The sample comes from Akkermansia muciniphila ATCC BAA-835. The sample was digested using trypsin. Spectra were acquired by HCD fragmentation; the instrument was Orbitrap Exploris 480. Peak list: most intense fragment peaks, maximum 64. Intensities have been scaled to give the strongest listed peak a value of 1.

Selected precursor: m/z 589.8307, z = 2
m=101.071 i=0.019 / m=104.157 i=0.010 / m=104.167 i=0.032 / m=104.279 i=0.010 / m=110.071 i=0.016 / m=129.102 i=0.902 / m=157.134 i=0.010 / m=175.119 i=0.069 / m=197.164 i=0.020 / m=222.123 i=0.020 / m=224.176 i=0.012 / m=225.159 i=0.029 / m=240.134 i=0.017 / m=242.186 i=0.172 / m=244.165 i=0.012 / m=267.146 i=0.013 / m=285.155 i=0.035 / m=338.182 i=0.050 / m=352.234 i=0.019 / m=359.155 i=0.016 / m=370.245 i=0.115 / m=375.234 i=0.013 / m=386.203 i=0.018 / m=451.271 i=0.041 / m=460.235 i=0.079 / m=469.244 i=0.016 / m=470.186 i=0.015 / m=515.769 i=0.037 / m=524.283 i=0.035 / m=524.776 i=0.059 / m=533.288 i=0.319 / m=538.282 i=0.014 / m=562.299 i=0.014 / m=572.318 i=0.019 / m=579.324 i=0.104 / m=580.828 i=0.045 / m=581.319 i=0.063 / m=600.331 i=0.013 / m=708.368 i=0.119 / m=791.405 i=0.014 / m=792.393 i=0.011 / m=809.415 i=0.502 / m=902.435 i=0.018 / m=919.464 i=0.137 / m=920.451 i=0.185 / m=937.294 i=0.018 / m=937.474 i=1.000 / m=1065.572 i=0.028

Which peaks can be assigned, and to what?
y1 175.119; y2 338.182; y4 579.324; y5 708.368; y6 809.415; y7 937.474; y7++ 469.244; y8 1065.572; y8++ 533.288; b2 242.186; b3 370.245; b5 600.331; y4-NH3 562.299; y6-H2O 791.405; y6-NH3 792.393; y7-H2O 919.464; y7-NH3 920.451; y7-H2O++ 460.235; y8-H2O++ 524.283; y8-NH3++ 524.776; b2-H2O 224.176; b2-NH3 225.159; b3-H2O 352.234; precursor-H2O++ 580.828; precursor-NH3++ 581.319; internal-QTE 359.155; imm(Q) 101.071

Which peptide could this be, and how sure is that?
LKQTEQLYR
Chance of being right: 99%

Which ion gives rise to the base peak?
The identity of the m/z 937.474 peak is y7: the last 7 residues (QTEQLYR), charge 1+.

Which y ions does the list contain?
y1, y2, y4, y5, y6, y7 and y8.

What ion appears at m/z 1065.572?
You are looking at y8 at m/z 1065.572, which corresponds to the last 8 residues (KQTEQLYR), charge 1+.

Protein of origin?
PpiC-type peptidyl-prolyl cis-trans isomerase (Amuc_0167, B2ULW7), residues 173 to 181.